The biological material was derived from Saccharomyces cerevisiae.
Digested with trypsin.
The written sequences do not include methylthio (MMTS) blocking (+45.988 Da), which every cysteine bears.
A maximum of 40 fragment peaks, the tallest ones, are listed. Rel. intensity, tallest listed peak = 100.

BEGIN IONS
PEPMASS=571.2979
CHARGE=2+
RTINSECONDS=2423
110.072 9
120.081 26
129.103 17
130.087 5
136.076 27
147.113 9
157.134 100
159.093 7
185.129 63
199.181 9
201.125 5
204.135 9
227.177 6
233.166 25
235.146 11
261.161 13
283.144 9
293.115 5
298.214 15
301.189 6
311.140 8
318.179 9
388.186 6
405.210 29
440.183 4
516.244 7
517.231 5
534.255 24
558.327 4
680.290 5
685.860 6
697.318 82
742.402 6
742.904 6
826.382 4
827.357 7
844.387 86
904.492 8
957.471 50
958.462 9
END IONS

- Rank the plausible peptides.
  AIIFYESNGK
Chance of being right: 99%

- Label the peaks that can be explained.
  120.081 [F immonium]; 129.103 [y1-H2O+]; 130.087 [y1-NH3+]; 136.076 [Y immonium]; 147.113 [y1+]; 157.134 [a2+]; 185.129 [b2+]; 199.181 [int II-CO]; 204.135 [y2+]; 227.177 [int II]; 233.166 [int IF-CO]; 261.161 [int IF]; 283.144 [int FY-CO]; 293.115 [int YE]; 298.214 [b3+]; 311.140 [int FY]; 318.179 [y3+]; 388.186 [y4-NH3+]; 405.210 [y4+]; 440.183 [int FYE]; 516.244 [y5-H2O+]; 517.231 [y5-NH3+]; 534.255 [y5+]; 680.290 [y6-NH3+]; 697.318 [y6+]; 826.382 [y7-H2O+]; 827.357 [y7-NH3+]; 844.387 [y7+]; 957.471 [y8+]